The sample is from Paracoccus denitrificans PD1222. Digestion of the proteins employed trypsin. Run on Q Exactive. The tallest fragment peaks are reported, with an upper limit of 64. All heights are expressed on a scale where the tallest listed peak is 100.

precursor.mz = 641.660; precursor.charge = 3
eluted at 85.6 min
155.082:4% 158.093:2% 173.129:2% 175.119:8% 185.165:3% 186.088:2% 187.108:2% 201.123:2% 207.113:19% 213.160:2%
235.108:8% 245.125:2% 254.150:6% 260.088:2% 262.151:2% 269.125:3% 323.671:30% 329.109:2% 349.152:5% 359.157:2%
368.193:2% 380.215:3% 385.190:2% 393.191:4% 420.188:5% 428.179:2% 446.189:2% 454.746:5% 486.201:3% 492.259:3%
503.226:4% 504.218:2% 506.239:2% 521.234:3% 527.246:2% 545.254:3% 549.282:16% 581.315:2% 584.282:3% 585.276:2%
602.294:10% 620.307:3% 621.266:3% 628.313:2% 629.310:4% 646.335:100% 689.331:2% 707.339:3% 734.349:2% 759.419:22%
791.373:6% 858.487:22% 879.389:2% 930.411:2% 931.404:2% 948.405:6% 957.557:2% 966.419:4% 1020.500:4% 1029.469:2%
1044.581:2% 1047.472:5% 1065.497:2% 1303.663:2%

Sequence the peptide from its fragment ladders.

The precursor's neutral mass is 1921.958 Da, given m/z 641.660 and charge 3+.

Here is the y series, read from the C-terminus and starting from water plus a proton (19.018):
y1 175.119: +156.101 = R
y2 262.151: +87.032 = S
y3 393.191: +131.040 = M
y4 492.259: +99.068 = V
y5 549.282: +57.023 = G
y6 646.335: +97.053 = P
y7 759.419: +113.084 = L/I
y8 858.487: +99.068 = V
y9 957.557: +99.070 = V
y10 1044.581: +87.024 = S
y? 1303.663: +259.082 = tentatively C(+57.02) + V, or M + Q, order unknown
MH+ - last y ion: 619.30 = an open gap

Series: b; read from: N-terminus; start: a proton (1.007):
b2 235.108: +234.101 = tentatively A + Y, or F + S, or H + P, order unknown
b3 349.152: +114.044 = N
b4 420.188: +71.036 = A
b5 521.234: +101.046 = T
b6 620.307: +99.073 = V
b7 707.339: +87.032 = S
b9 879.389: +172.050 = tentatively D + G, order unknown
b10 966.419: +87.030 = S
b11 1065.497: +99.078 = V

That gives [gap 234.101]NATVS[gap 172.050]SVVLPGVMSR; these steps do not settle the rest. Any L could be I.

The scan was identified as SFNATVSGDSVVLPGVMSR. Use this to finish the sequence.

234.101 Da is SF, whose residues add up to 234.100.
172.050 Da is GD, whose residues add up to 172.048.
Peptide mass: 1921.957 Da (calculated).

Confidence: 0.99
Fragment annotation: y1 (175.119), y2 (262.151), y3 (393.191), y4 (492.259), y5 (549.282), y6 (646.335), y6 2+ (323.671), y7 (759.419), y7 2+ (380.215), y8 (858.487), y9 (957.557), y10 (1044.581), y13 (1303.663), b2 (235.108), b3 (349.152), b4 (420.188), b5 (521.234), b6 (620.307), b7 (707.339), b9 (879.389), b10 (966.419), b11 (1065.497), y1-NH3 (158.093), y2-NH3 (245.125), y6-NH3 (629.310), b5-H2O (503.226), b6-H2O (602.294), b7-H2O (689.331), b10-H2O (948.405), b11-H2O (1047.472), a2 (207.113), internal PG (155.082), internal TV-CO (173.129), internal VL-CO (185.165), internal NA (186.088), internal VS (187.108), internal TV (201.123), internal VL (213.160), internal PGV (254.150), internal SGD (260.088), internal VSGD (359.157), internal PGVM (385.190)
Probable second peptide in the scan: LTHPEELAELGLDEAMR [z=3] - y4 (506.239), y5 (621.266), y6 (734.349), y7 (791.373), b9 (1020.500)